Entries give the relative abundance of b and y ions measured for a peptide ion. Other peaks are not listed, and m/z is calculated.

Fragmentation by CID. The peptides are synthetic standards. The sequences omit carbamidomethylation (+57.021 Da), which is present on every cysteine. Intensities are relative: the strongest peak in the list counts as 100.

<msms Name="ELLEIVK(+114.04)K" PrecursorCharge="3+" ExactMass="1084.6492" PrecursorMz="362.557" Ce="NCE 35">
<mzs>147.113 195.129 243.134 244.663 301.205 356.218 365.727 389.251 422.269 470.279 485.261 488.319 598.345</mzs>
<intensities>6 4 12 26 100 17 9 7 31 1 4 3 3</intensities>
<assignment>"y1" "y2 2+" "b2" "y3 2+" "y4 2+" "b3" "y5 2+" "y2" "y6 2+" "b7 2+" "b4" "y3" "b5"</assignment>
</msms>

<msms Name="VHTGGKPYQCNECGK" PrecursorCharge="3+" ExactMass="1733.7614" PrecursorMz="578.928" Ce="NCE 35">
<mzs>237.135 338.182 364.165 564.766 670.790 677.373 686.309 699.300 749.824 767.281 794.835 895.340 1155.456</mzs>
<intensities>23 3 3 2 1 4 2 26 100 3 3 1 4</intensities>
<assignment>"b2" "b3" "y3" "b10 2+" "y11 2+" "b7" "b12 2+" "y12 2+" "y13 2+" "y6" "b14 2+" "y7" "y9"</assignment>
</msms>

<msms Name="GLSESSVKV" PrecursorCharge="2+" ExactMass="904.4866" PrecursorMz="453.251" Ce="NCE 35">
<mzs>171.113 216.644 246.181 258.145 345.250 368.198 387.187 394.711 424.740 432.282 474.219 519.314 561.251 648.356 660.320 735.388 788.415</mzs>
<intensities>29 3 18 8 8 32 18 95 21 11 8 18 5 13 47 100 47</intensities>
<assignment>"b2" "y4 2+" "y2" "b3" "y3" "y7 2+" "b4" "b8 2+" "y8 2+" "y4" "b5" "y5" "b6" "y6" "b7" "y7" "b8"</assignment>
</msms>

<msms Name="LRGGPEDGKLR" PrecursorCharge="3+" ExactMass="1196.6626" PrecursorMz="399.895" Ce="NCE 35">
<mzs>135.600 175.119 192.621 208.653 237.163 241.148 270.192 288.203 294.677 305.669 327.214 359.198 363.182 384.235 391.693 407.725 416.298 436.235 455.741 464.746 473.319 481.288 512.283 542.797 588.346 610.331 717.389 725.358 782.379</mzs>
<intensities>5 20 1 3 100 10 8 44 43 6 3 3 5 31 20 2 8 2 8 9 20 2 3 2 19 25 2 33 3</intensities>
<assignment>"b2 2+" "y1" "b4 2+" "y3 2+" "y4 2+" "b5 2+" "b2" "y2" "y5 2+" "b6 2+" "b3" "y6 2+" "b7 2+" "b4" "b8 2+" "y7 2+" "y3" "y8 2+" "b9 2+" "y9 2+" "y4" "b5" "b10 2+" "y10 2+" "y5" "b6" "y6" "b7" "b8"</assignment>
</msms>

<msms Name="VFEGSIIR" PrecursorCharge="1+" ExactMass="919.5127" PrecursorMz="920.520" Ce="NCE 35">
<mzs>288.203 376.187 401.287 433.208 488.319 520.240 545.341 633.324 674.383 746.408 821.452</mzs>
<intensities>2 2 2 2 4 2 100 4 6 2 2</intensities>
<assignment>"y2" "b3" "y3" "b4" "y4" "b5" "y5" "b6" "y6" "b7" "y7"</assignment>
</msms>

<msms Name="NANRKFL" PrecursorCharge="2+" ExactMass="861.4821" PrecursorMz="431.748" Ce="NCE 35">
<mzs>132.102 186.087 228.619 279.170 300.130 339.208 366.201 374.727 407.265 456.231 563.366 584.326 677.409 731.395 748.446</mzs>
<intensities>2 7 9 35 1 8 100 85 7 6 9 50 21 5 3</intensities>
<assignment>"y1" "b2" "b4 2+" "y2" "b3" "y5 2+" "b6 2+" "y6 2+" "y3" "b4" "y4" "b5" "y5" "b6" "y6"</assignment>
</msms>

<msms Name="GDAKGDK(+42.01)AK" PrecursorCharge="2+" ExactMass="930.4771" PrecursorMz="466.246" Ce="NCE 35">
<mzs>173.056 218.150 344.703 372.188 380.222 388.255 429.209 503.282 544.236 560.304 688.399 714.342 785.379</mzs>
<intensities>1 1 6 4 100 50 1 3 4 27 5 2 4</intensities>
<assignment>"b2" "y2" "y6 2+" "b4" "y7 2+" "y3" "b5" "y4" "b6" "y5" "y6" "b7" "b8"</assignment>
</msms>

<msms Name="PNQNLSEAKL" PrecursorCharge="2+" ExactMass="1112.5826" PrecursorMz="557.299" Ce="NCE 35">
<mzs>212.103 260.197 330.700 331.234 340.162 451.751 454.204 460.277 491.751 508.772 547.309 567.289 654.321 660.393 774.436 783.363 854.400 902.494 982.495 1016.537</mzs>
<intensities>33 44 2 71 36 2 27 29 36 11 100 51 13 24 49 64 87 62 16 36</intensities>
<assignment>"b2" "y2" "y6 2+" "y3" "b3" "y8 2+" "b4" "y4" "b9 2+" "y9 2+" "y5" "b5" "b6" "y6" "y7" "b7" "b8" "y8" "b9" "y9"</assignment>
</msms>

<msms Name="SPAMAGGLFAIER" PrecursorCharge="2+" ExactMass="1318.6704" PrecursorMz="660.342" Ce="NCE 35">
<mzs>256.129 304.162 387.170 417.246 458.207 488.283 515.228 568.300 572.250 616.826 635.351 685.334 748.435 805.457 832.402 862.478 903.439 933.515 1016.523 1064.556 1135.593 1145.566</mzs>
<intensities>17 7 15 12 31 18 10 7 5 11 30 14 12 38 10 100 8 74 9 19 9 4</intensities>
<assignment>"b3" "y2" "b4" "y3" "b5" "y4" "b6" "y11 2+" "b7" "y12 2+" "y5" "b8" "y6" "y7" "b9" "y8" "b10" "y9" "b11" "y10" "y11" "b12"</assignment>
</msms>

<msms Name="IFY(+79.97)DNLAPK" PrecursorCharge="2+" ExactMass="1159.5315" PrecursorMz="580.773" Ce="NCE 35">
<mzs>214.647 244.166 261.160 315.203 329.182 428.287 450.697 504.189 524.231 542.330 619.216 657.357 733.259 846.343 900.386 917.380 1014.433 1047.455</mzs>
<intensities>2 16 14 9 1 1 2 7 50 6 5 10 2 4 100 12 2 16</intensities>
<assignment>"y4 2+" "y2" "b2" "y3" "y6 2+" "y4" "y7 2+" "b3" "y8 2+" "y5" "b4" "y6" "b5" "b6" "y7" "b7" "b8" "y8"</assignment>
</msms>

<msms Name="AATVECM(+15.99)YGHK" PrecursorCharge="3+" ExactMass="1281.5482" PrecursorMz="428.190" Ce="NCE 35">
<mzs>143.081 244.129 406.165 470.686 472.240 504.257 520.220 568.729 570.744 606.263</mzs>
<intensities>5 2 4 15 2 1 14 1 100 3</intensities>
<assignment>"b2" "b3" "y6 2+" "y7 2+" "b5" "y4" "y8 2+" "b10 2+" "y9 2+" "y10 2+"</assignment>
</msms>

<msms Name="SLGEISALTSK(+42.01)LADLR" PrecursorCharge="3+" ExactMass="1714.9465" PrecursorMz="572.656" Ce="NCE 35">
<mzs>175.119 201.123 202.119 258.145 288.203 379.232 387.187 403.230 422.748 473.272 474.267 500.271 529.814 565.332 587.351 608.848 621.851 657.369 658.341 665.390 714.883 729.912 757.457 758.422 771.425 814.965 844.489 872.472 945.536 959.504 1058.620 1129.610 1428.758</mzs>
<intensities>14 19 2 5 44 7 15 82 17 34 94 34 14 25 71 20 100 65 27 13 25 7 11 51 66 3 10 16 6 5 1 29 3</intensities>
<assignment>"y1" "b2" "y3 2+" "b3" "y2" "y6 2+" "b4" "y3" "y7 2+" "y8 2+" "y4" "b5" "y9 2+" "y10 2+" "y5" "y11 2+" "b12 2+" "b13 2+" "b7" "y12 2+" "b14 2+" "y13 2+" "y6" "y14 2+" "b8" "y15 2+" "y7" "b9" "y8" "b10" "y9" "b11" "b14"</assignment>
</msms>

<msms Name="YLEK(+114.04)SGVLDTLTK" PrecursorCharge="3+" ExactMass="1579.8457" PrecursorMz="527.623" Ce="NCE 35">
<mzs>248.160 277.155 324.671 345.705 361.245 368.187 395.239 396.698 406.197 423.750 446.232 462.292 467.266 502.774 560.288 577.319 588.335 610.812 648.335 652.856 667.354 690.403 709.398 717.877 735.367 789.472 792.389 846.493 891.457 933.525</mzs>
<intensities>5 25 2 25 3 3 11 3 11 6 57 16 4 24 6 59 16 4 7 58 5 100 18 3 6 8 9 6 19 3</intensities>
<assignment>"y2" "b2" "b4 2+" "y6 2+" "y3" "b5 2+" "y7 2+" "b6 2+" "b3" "y8 2+" "b7 2+" "y4" "y9 2+" "b8 2+" "b9 2+" "y5" "y10 2+" "b10 2+" "b4" "y11 2+" "b11 2+" "y6" "y12 2+" "b12 2+" "b5" "y7" "b6" "y8" "b7" "y9"</assignment>
</msms>

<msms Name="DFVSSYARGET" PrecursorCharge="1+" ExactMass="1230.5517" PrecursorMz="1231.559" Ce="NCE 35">
<mzs>696.331 770.336 783.363 870.395 926.437 969.464 983.458 1112.501 1116.532</mzs>
<intensities>1 1 2 2 13 4 2 26 100</intensities>
<assignment>"y6" "b7" "y7" "y8" "b8" "y9" "b9" "b10" "y10"</assignment>
</msms>